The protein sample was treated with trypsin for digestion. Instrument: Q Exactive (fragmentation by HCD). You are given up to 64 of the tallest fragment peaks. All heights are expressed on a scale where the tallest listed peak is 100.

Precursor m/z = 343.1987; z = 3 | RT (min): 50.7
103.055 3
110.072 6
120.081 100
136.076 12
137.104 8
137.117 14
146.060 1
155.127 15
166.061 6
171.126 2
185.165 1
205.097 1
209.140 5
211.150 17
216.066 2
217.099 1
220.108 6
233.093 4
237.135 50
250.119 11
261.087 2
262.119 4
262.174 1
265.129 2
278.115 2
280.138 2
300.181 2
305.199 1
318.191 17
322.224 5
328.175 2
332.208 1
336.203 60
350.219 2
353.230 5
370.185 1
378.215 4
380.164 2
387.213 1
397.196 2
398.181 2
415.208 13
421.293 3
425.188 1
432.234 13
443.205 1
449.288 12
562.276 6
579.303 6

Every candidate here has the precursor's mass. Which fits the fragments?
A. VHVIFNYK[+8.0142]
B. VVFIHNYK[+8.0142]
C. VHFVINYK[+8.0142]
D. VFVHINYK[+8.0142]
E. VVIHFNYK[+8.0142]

Answer: A
b and y ions matched: 7 for A, 3 for B, 4 for C, 3 for D and 5 for E.

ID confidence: 99%
Interpreted peaks:
m/z 110.072: immonium H
m/z 120.081: immonium F
m/z 136.076: immonium Y
m/z 137.117: y1-18
m/z 155.127: y1
m/z 209.140: a2
m/z 237.135: b2
m/z 250.119: int NY-28
m/z 262.119: int FN
m/z 278.115: int NY
m/z 300.181: y2-18
m/z 318.191: y2
m/z 336.203: b3
m/z 350.219: int HVI
m/z 415.208: y3-17
m/z 421.293: a4
m/z 432.234: y3
m/z 449.288: b4
m/z 562.276: y4-17
m/z 579.303: y4